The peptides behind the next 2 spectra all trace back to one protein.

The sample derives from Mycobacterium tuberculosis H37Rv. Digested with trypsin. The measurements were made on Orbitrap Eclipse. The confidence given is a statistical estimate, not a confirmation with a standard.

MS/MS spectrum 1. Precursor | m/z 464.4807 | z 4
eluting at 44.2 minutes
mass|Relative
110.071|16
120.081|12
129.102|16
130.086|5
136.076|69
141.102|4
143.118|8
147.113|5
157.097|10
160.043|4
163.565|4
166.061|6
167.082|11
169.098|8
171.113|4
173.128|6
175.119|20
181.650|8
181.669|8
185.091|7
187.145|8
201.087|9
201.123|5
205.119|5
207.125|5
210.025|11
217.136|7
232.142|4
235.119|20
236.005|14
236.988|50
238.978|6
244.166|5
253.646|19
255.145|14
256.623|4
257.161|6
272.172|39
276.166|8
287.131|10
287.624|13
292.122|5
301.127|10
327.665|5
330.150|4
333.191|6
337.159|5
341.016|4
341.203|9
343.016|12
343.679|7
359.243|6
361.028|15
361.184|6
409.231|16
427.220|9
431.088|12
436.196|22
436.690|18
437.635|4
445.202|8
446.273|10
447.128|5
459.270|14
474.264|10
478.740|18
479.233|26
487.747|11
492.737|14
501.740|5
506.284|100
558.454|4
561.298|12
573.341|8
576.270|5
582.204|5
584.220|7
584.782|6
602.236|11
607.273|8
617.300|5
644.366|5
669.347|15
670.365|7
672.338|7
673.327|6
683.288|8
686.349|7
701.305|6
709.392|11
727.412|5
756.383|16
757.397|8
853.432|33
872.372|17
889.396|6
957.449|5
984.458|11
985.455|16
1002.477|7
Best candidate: QEHSHVGGGLPSYPHPR [confident]
Identified fragments: imm(H) at 110.07; internal VG-28 at 129.10; imm(Y) at 136.08; internal GL-28 at 143.12; internal VG at 157.10; internal PS-18 at 167.08; internal GL at 171.11; y1 at 175.12; internal PS at 185.09; y3^2+ at 205.12; internal PH-28 at 207.13; internal PH at 235.12; y4^2+ at 253.65; y2-17 at 255.15; y2 at 272.17; b5-18^2+ at 301.13; y3 at 409.23; y7^2+ at 427.22; b9-18^2+ at 436.20; b9-17^2+ at 436.69; b9^2+ at 445.20; b10-18^2+ at 492.74; b10^2+ at 501.74; y4 at 506.28; b12-18^2+ at 584.78; b5-17 at 602.24; y5 at 669.35; b6-17 at 701.31; y6 at 756.38; y7 at 853.43; b9-17 at 872.37; b9 at 889.40; b10-18 at 984.46; b10-17 at 985.46; b10 at 1002.48

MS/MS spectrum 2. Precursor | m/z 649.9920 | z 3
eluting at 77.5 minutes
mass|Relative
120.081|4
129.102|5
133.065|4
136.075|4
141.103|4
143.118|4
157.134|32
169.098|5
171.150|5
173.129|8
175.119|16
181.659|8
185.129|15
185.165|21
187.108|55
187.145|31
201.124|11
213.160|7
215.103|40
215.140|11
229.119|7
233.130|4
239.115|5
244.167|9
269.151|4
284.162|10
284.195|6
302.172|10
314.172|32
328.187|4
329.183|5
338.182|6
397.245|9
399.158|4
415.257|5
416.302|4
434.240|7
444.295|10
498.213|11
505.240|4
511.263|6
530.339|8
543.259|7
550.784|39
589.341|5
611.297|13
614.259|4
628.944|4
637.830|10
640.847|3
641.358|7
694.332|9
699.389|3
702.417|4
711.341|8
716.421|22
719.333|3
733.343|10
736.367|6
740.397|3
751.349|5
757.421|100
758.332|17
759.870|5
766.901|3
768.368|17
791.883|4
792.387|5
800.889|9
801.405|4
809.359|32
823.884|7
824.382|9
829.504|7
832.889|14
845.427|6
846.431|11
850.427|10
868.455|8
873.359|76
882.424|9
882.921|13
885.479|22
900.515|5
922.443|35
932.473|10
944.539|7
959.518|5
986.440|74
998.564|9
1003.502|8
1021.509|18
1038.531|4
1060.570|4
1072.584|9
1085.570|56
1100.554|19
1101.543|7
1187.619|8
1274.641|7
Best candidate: ALVENM[+15.9949]SDQDIWNLKR [confident]
Identified fragments: a2 at 157.13; y1 at 175.12; b2 at 185.13; b3 at 284.20; y6^2+ at 415.26; y3 at 416.30; y4 at 530.34; internal QDIW at 543.26; y10^2+ at 637.83; y5-17 at 699.39; y11^2+ at 711.34; y5 at 716.42; y12-64^2+ at 736.37; y12^2+ at 768.37; y13-64^2+ at 800.89; y13-18^2+ at 823.88; y13-17^2+ at 824.38; y6 at 829.50; y13^2+ at 832.89; y14-64^2+ at 850.43; y14^2+ at 882.42; y14^2+ M+1 at 882.92; y7 at 944.54; b9-18 at 986.44; y8 at 1072.58; y9 at 1187.62; y10 at 1274.64
Likely also present: DVVIDM[+15.9949]LC[+57.0215]YR (2+, m/z 650.31): b2 at 215.10; b3 at 314.17; y2 at 338.18; y3 at 498.21; y4 at 611.30; y5 at 758.33; y6 at 873.36

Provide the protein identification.
Pyruvate dehydrogenase E1 component (aceE, P9WIS9).

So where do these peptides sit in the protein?
QEHSHVGGGLPSYPHPR (195-211), ALVENMSDQDIWNLKR (376-391).

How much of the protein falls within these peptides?
A total of 33 of 930 residues (4%).